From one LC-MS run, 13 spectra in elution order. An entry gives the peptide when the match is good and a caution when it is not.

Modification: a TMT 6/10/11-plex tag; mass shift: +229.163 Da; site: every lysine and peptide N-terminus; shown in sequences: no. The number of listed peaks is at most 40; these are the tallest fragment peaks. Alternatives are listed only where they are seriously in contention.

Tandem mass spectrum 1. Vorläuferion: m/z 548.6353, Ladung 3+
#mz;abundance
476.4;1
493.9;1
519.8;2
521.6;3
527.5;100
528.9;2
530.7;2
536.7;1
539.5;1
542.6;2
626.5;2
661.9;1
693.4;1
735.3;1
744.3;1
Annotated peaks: p-H2O+++ 542.6
Best hit: RAPGPATASAAAAM[Oxidation]R
Assignment confidence: 90%
Bonds covered: 0 of 14; Protein: Kinesin-like protein KIF7 (KIF7, Q2M1P5); Location: 390-404; Organism: Homo sapiens; Observed mass: 1642.884 Da

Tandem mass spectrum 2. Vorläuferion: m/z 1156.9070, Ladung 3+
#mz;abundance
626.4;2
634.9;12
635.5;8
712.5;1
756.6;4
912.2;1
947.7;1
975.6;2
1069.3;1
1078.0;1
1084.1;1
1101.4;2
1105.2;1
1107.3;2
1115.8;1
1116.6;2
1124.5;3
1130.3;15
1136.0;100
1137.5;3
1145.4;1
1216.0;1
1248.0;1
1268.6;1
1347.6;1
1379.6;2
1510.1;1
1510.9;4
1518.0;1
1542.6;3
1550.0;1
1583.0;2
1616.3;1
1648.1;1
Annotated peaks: b9++ or y12++ 634.9 | y29++ 1542.6 | y11-NH3+ 1137.5 | b6+ 975.6
Best hit: RPQYSNPPVQGEVM[Oxidation]EGADNQGAGEQGRPVR
Assignment confidence: 90%
Bonds covered: 2 of 29; Protein: Y-box-binding protein 1 (YBX1, P67809); Location: 205-234; Organism: Homo sapiens; Observed mass: 3467.699 Da

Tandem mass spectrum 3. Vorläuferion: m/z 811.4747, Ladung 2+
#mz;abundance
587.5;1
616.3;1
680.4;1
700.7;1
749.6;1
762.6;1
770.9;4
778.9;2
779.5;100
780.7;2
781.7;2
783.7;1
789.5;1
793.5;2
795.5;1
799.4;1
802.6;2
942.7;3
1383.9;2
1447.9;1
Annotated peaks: b4+ 942.7 | p-H2O++ 802.6 | b1+ 587.5 | b8+ 1447.9
Best hit: KLIETQM[Oxidation]ER
Assignment confidence: 90%
Bonds covered: 3 of 8; Protein: CCR4-NOT transcription complex subunit 3 (CNOT3, O75175); Location: 82-90; Organism: Homo sapiens; Observed mass: 1620.935 Da

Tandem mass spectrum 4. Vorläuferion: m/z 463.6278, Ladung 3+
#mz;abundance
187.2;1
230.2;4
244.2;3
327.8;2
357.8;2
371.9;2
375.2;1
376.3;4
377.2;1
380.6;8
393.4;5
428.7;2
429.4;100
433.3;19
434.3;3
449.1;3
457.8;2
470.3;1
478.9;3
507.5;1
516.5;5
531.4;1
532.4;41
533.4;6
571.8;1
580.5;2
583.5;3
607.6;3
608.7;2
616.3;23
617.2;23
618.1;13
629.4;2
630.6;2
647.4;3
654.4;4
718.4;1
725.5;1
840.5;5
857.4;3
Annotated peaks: b6++ 429.4 | y3+ 532.4 | y2+ 433.3 | y3+ isotope 533.4 | b6-NH3+ 840.5 | y1+ 376.3 | b4-NH3+ 654.4 | b3-NH3+ 583.5 | y4+ 647.4 | b6+ 857.4 | b7++ 478.9 | b2++ 244.2 | y2+ isotope 434.3 | p-H2O+++ 457.8 | y1+ isotope 377.2 | y5+ 718.4
Best hit: TRLAADVGK
Assignment confidence: 99%
Bonds covered: 6 of 8; Observed mass: 1387.862 Da

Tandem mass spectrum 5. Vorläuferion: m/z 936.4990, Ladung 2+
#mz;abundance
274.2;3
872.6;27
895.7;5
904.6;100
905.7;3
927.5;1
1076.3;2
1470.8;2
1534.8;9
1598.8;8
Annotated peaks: b10+ 1598.8 | y2+ 274.2
Best hit: FAM[Oxidation]KEM[Oxidation]GTPDVR
Assignment confidence: 60%
Observed mass: 1870.983 Da

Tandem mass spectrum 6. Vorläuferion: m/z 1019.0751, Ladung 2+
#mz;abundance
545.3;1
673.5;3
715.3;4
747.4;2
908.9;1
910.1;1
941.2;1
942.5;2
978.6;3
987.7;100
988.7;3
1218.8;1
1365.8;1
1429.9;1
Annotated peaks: y4+ 673.5 | y8++ 747.4 | b3+ 545.3
Best hit: AEDKEWM[Oxidation]PVTK
Assignment confidence: 60%
Observed mass: 2036.136 Da

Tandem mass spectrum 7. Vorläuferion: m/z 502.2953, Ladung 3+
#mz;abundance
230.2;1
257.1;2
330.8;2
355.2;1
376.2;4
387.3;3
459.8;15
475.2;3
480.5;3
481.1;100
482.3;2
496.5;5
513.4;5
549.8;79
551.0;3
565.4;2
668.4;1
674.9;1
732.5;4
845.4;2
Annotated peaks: y2+ 513.4 | b4+ 732.5 | y1+ 376.2 | y4++ 387.3 | y2++ 257.1 | b5+ 845.4
Best hit: M[Oxidation]ILEIM[Oxidation]HK
Assignment confidence: 90%
Bonds covered: 4 of 7; Protein: Insulin-like growth factor 2 mRNA-binding protein 1 (IGF2BP1, Q9NZI8); Location: 259-266; Organism: Homo sapiens; Observed mass: 1503.864 Da

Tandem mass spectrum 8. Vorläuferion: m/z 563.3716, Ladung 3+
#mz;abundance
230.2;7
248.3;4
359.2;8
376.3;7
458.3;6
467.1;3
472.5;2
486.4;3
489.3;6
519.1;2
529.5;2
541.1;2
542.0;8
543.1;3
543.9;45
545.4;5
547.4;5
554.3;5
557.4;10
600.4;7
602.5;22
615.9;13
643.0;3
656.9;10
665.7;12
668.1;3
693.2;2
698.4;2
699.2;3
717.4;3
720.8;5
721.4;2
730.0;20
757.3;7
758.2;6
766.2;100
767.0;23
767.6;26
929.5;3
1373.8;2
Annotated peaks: b6++ 543.9 | y3+ 602.5 | y7++ 615.9 | y8++ 665.7 | y1+ 376.3 | b7++ 600.4 | b2+ 458.3 | y2+ 489.3 | b5++ 486.4 | y4+ 717.4
Best hit: EVVGKDLLK
Assignment confidence: 99%
Bonds covered: 6 of 8; Protein: Biliverdin reductase A (BLVRA, P53004); Location: 139-147; Organism: Homo sapiens; Observed mass: 1687.093 Da

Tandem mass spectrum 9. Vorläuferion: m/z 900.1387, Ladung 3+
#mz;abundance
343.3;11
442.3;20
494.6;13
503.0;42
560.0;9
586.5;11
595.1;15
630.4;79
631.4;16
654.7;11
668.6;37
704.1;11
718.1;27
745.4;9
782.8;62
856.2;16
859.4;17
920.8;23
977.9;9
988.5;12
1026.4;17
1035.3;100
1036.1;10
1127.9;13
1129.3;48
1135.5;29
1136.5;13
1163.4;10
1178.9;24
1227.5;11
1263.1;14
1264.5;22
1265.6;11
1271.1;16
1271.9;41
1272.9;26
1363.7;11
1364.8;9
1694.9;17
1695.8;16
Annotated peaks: b16++ 1035.3 | y7+ 630.4 | b12++ 782.8 | y21++ 1129.3 | b7++ 503.0 | b10++ 668.6 | y11+ 1135.5 | b11++ 718.1 | y22++ 1178.9 | b14++ 920.8 | y12+ 1264.5 | b2+ 442.3 | y9+ 859.4 | y16+ 1694.9 | b13++ 856.2 | y16+ isotope 1695.8 | y7+ isotope 631.4 | b9++ 595.1 | b22++ 1263.1 | b18++ 1127.9 | y11+ isotope 1136.5 | y10+ 988.5 | b1+ 343.3 | y12+ isotope 1265.6 | y13+ 1363.7 | b21++ 1227.5 | b19++ 1163.4 | y8+ 745.4 | b15++ 977.9 | y13+ isotope 1364.8
Best hit: LVPGRHDIAFVEFENDGQAGAAR
Assignment confidence: 99%
Bonds covered: 15 of 22; Protein: U2 small nuclear ribonucleoprotein B'' (SNRPB2, P08579); Location: 182-204; Organism: Homo sapiens; Observed mass: 2697.394 Da

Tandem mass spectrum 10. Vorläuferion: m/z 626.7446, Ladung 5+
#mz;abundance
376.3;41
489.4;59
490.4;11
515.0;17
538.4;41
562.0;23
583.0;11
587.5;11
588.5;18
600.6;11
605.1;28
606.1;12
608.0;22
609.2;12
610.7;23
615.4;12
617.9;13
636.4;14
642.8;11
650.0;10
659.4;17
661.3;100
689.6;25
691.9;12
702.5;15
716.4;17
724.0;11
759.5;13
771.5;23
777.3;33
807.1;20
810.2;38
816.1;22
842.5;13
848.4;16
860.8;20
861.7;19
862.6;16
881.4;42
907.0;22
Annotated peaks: y2+ 489.4 | y1+ 376.3 | b11++ 771.5 | b14++ 907.0 | b12++ 807.1 | y3+ 588.5 | y4+ 702.5 | b13++ 842.5 | y11++ 759.5 | y2+ isotope 490.4 | b1+ 587.5
Best hit: KNPGVGNGDDEAAELM[Oxidation]QQVNVLK
Assignment confidence: 90%
Bonds covered: 9 of 22; Protein: Microtubule-associated protein RP/EB family member 1 (MAPRE1, Q15691); Location: 182-204; Organism: Homo sapiens; Observed mass: 3128.687 Da

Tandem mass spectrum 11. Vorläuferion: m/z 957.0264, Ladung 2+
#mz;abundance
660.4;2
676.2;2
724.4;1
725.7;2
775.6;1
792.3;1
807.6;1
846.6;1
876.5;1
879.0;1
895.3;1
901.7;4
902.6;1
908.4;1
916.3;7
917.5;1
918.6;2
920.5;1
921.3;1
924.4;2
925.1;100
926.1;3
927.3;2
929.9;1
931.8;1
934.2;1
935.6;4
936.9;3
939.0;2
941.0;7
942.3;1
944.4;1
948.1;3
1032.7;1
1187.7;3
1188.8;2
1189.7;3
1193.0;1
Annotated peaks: b7+ 1189.7 | p-H2O++ 948.1
Best hit: FLREWVESM[Oxidation]GGK
Assignment confidence: 60%
Observed mass: 1912.038 Da

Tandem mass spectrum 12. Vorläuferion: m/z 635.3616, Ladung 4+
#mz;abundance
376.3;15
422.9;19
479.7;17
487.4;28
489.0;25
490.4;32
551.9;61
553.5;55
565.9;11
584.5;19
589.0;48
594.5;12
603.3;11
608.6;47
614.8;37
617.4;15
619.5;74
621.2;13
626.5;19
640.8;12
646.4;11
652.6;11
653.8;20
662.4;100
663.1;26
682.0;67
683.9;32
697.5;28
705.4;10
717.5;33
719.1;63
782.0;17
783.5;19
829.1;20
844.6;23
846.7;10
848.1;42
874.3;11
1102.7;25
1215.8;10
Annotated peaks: y7++ 662.4 | y3+ 619.5 | b9++ 682.0 | y8++ 719.1 | b7++ 551.9 | y5++ 553.5 | y6++ 589.0 | b8++ 608.6 | y10++ 848.1 | y11+++ 614.8 | b10++ 717.5 | y2+ 490.4 | b6++ 487.4 | b4+ 697.5 | y4++ 489.0 | b7+ 1102.7 | b5+ 844.6 | b5++ 422.9 | y9++ 783.5 | b3+ 584.5 | y8+++ 479.7 | b11++ 782.0 | y1+ 376.3 | y10+++ 565.9 | y12+++ 652.6 | b8+ 1215.8
Best hit: LIQLM[Oxidation]EEIM[Oxidation]AEKENK
Assignment confidence: 99%
Bonds covered: 12 of 14; Protein: Probable ATP-dependent RNA helicase DDX17 (DDX17, Q92841); Location: 406-420; Organism: Homo sapiens; Observed mass: 2537.417 Da

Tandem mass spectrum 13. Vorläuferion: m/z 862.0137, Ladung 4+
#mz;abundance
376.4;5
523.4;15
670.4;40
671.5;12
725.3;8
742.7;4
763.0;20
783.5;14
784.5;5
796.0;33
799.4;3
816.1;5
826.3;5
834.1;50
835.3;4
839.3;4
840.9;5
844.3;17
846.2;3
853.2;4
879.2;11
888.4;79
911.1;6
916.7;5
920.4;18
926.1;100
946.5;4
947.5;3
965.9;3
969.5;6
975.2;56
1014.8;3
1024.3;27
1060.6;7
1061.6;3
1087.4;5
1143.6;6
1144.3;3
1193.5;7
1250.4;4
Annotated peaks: y19+++ or b20+++ 926.1 | b19+++ 888.4 | b21+++ 975.2 | b18+++ 834.1 | y3+ or b4+ 670.4 | y11++ or b17+++ 796.0 | b22+++ 1024.3 | b16+++ 763.0 | y2+ 523.4 | y4+ 783.5 | y6+ 1060.6 | b17++ 1193.5 | b16++ 1143.6 | y4+ isotope 784.5 | y1+ 376.4 | y5+ 946.5 | b18++ 1250.4 | y6+ isotope 1061.6 | y12++ 846.2 | y5+ isotope 947.5
Best hit: IVDLVKELDRDTVFALVNYIFFK
Assignment confidence: 99%
Bonds covered: 7 of 22; Protein: Alpha-1-antitrypsin (SERPINA1, P01009); Location: 193-215; Organism: Homo sapiens; Observed mass: 3444.026 Da

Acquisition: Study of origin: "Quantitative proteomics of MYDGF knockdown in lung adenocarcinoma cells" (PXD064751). Source organism: Homo sapiens. Protein in TEABC, TCEP reduction, MMTS alkylation, trypsin digestion, TMT 6-plex labelling and pooling; SCX fractionation then nano reversed-phase C18 LC-MS/MS on an Orbitrap Fusion Lumos. Peptides were generated by digestion with trypsin. The spectra come from Orbitrap Fusion Lumos, and fragmentation was by CID. Fragments were measured at unit resolution, so match them within 0.5 m/z.